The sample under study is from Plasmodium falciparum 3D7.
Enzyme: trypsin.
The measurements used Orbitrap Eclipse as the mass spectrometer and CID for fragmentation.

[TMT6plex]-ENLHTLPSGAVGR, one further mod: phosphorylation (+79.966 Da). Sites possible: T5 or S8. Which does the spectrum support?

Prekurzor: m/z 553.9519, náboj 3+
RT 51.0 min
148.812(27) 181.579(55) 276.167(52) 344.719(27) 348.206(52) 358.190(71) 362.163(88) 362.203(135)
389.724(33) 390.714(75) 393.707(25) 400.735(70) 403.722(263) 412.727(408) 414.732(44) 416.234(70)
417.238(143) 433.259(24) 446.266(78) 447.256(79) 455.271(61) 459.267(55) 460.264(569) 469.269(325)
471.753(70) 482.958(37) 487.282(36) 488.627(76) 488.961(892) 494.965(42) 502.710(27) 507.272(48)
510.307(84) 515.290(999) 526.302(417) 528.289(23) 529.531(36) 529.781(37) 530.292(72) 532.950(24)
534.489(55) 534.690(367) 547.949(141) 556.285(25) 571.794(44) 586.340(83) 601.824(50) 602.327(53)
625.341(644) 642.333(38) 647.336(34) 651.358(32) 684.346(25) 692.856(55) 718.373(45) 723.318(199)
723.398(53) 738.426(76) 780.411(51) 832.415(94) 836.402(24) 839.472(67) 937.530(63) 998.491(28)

Ion(s) b5(2+) at 412.727, b6(2+) at 469.269 and y7 at 723.318: match for S8, no match for T5. The modified site is S8, giving [TMT6plex]-ENLHTLPS[Phospho]GAVGR.

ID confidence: high
Labelled peaks: y7(2+) (362.16), b4(2+) (362.20), b5-H2O(2+) (403.72), b5(2+) (412.73), y5 (459.27), b6-H2O(2+) (460.26), b6(2+) (469.27), y6-H3PO4 (528.29), prec-H2O(3+) (547.95), b3 (586.34), y7-H3PO4 (625.34), y7 (723.32), b4 (723.40), y8-H3PO4 (738.43), y8 (836.40), y9-H3PO4 (839.47), b6 (937.53)